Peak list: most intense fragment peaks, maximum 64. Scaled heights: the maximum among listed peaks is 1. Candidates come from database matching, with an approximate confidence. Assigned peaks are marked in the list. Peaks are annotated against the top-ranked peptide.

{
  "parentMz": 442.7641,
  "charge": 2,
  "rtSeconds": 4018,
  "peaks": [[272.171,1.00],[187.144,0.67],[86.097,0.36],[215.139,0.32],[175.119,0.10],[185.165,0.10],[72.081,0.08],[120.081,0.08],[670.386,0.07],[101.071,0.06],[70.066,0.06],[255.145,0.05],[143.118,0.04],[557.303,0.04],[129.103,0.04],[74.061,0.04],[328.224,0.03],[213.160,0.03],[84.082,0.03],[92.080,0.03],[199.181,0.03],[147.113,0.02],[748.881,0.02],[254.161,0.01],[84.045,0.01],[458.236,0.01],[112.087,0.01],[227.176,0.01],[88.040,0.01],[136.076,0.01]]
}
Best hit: unidentified

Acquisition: Sample details: organism: marine phytoplankton community (marine metagenome); material: seawater particulate biomass on GFF filter; setting: coastal Antarctic surface ocean, shipboard incubation; treatment: iron. The proteins were cleaved with trypsin. Acquisition instrument: Orbitrap Fusion.